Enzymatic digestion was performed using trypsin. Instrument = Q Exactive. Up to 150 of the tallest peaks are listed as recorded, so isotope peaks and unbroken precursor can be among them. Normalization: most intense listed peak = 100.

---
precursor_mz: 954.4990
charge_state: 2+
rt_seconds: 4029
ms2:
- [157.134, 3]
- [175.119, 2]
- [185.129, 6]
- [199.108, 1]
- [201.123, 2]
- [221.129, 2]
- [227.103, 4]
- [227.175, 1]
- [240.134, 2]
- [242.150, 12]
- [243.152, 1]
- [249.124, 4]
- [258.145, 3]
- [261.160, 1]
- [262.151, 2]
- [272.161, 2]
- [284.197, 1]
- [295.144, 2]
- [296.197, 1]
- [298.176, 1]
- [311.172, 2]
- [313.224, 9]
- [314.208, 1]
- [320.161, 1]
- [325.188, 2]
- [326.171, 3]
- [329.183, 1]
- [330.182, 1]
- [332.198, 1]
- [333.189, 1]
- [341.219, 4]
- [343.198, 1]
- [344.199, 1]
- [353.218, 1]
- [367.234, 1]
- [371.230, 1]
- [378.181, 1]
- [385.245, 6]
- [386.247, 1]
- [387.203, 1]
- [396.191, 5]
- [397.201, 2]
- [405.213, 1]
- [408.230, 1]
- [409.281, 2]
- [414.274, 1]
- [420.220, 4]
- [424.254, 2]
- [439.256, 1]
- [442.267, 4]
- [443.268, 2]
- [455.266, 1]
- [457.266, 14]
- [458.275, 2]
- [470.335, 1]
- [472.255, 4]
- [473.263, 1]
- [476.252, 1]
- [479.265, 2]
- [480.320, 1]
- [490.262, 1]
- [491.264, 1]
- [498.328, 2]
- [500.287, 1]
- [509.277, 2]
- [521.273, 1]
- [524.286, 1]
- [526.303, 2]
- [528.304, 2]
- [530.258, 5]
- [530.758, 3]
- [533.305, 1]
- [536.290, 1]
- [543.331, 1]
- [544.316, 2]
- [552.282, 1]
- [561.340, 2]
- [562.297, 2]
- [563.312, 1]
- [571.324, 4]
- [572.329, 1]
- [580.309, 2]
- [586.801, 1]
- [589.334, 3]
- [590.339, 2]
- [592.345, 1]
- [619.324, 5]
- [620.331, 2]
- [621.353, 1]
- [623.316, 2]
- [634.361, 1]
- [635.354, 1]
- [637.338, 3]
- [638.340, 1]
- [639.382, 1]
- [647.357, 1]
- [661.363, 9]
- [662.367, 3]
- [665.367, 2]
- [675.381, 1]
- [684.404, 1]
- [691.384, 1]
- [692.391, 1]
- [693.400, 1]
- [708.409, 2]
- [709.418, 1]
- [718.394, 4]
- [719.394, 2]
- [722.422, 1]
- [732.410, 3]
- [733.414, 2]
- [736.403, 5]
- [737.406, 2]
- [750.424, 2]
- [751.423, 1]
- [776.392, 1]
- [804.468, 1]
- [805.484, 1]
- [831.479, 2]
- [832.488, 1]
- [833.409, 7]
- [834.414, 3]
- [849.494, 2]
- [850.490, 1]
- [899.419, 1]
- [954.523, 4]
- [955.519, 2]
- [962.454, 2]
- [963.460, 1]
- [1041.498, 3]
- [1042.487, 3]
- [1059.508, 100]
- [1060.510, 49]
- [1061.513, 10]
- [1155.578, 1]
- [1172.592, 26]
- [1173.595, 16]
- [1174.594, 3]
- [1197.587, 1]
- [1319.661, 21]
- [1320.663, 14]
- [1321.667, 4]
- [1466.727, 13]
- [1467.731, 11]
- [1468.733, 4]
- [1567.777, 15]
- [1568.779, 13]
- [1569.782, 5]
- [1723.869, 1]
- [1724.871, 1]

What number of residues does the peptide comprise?
It contains 18 residues.

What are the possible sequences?
ALGVTFFLPEGDQISASR
Match probability: 99%

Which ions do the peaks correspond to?
175.119 y1
262.151 y2
333.189 y3
420.220 y4
533.305 y5
661.363 y6
776.392 y7
833.409 y8
962.454 y9
1059.508 y10
530.258 y10²⁺
1172.592 y11
586.801 y11²⁺
1319.661 y12
1466.727 y13
1567.777 y14
1723.869 y16
185.129 b2
242.150 b3
341.219 b4
442.267 b5
589.334 b6
736.403 b7
849.494 b8
1041.498 y10-H2O
1042.487 y10-NH3
424.254 b5-H2O
571.324 b6-H2O
718.394 b7-H2O
831.479 b8-H2O
157.134 a2
313.224 a4
414.274 a5
561.340 a6
708.409 a7
199.108 internal PE-CO
201.123 internal VT
221.129 internal TF-CO
227.103 internal PE
240.134 internal GVT-H2O
249.124 internal TF
258.145 internal GVT
261.160 internal FL
272.161 internal ISA
295.144 internal FF
311.172 internal QIS-H2O
329.183 internal QIS
371.230 internal LGVT
378.181 internal TFF-H2O
396.191 internal TFF
405.213 internal GVTF
408.230 internal FFL
509.277 internal TFFL
243.152 b3+i
397.201 internal TFF+i
443.268 b5+i
530.758 y10²⁺+i
572.329 b6-H2O+i
590.339 b6+i
662.367 y6+i
709.418 a7+i
719.394 b7-H2O+i
737.406 b7+i
832.488 b8-H2O+i
834.414 y8+i
850.490 b8+i
963.460 y9+i
1060.510 y10+i
1061.513 y10+2i
1173.595 y11+i
1174.594 y11+2i
1320.663 y12+i
1321.667 y12+2i
1467.731 y13+i
1468.733 y13+2i
1568.779 y14+i
1569.782 y14+2i
1724.871 y16+i

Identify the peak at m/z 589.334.
m/z 589.334 is b6: the first 6 residues (ALGVTF), charge 1+.

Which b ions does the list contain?
b2, b3, b4, b5, b6, b7 and b8.